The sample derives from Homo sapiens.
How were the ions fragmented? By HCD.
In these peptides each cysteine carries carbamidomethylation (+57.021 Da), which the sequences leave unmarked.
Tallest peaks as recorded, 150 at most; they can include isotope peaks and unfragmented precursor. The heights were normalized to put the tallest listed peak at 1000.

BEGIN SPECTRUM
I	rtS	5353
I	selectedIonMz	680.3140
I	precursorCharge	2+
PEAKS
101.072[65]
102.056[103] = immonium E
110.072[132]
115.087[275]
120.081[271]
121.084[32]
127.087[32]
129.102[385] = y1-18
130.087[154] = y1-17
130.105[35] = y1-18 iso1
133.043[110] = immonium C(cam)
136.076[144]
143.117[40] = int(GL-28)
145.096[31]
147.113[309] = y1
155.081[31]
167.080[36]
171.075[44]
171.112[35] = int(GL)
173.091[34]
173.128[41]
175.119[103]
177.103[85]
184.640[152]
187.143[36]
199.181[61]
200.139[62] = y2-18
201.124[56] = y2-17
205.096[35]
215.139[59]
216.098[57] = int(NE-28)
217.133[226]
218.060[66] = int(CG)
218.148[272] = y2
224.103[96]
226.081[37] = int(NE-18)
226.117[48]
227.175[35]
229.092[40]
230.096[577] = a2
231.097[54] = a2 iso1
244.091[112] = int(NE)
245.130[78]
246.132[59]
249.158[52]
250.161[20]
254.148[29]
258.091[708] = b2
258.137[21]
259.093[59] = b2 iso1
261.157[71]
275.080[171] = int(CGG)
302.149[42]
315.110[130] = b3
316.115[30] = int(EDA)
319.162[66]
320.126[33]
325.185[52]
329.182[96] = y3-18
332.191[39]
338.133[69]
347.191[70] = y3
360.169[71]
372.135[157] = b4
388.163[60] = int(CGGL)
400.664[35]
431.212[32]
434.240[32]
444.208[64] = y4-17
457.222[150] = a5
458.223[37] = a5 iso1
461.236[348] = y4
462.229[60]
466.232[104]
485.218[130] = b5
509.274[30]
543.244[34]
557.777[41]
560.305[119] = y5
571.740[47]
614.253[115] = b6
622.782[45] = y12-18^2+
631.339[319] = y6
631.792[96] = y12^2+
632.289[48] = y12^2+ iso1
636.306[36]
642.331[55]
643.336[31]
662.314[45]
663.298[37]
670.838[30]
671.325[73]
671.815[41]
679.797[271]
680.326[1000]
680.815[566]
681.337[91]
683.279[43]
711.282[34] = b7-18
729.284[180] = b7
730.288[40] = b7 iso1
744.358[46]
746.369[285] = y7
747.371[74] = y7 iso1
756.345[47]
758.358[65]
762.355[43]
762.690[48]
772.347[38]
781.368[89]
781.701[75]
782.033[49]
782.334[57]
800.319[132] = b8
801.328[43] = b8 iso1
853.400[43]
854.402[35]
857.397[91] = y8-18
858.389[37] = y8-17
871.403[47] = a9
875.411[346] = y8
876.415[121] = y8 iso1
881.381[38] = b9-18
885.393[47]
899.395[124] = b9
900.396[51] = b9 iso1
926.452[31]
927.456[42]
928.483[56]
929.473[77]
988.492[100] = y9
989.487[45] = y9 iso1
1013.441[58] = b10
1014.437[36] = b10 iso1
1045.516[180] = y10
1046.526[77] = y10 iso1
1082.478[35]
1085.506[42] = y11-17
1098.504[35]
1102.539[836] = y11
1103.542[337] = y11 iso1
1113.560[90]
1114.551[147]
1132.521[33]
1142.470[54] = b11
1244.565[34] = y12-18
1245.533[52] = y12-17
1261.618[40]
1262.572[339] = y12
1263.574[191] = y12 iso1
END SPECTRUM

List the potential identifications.
PCGGLEDAVNEAK - 99%

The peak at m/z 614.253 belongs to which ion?
The ion at m/z 614.253 is b6, corresponding to the first 6 residues (PCGGLE), charge 1+.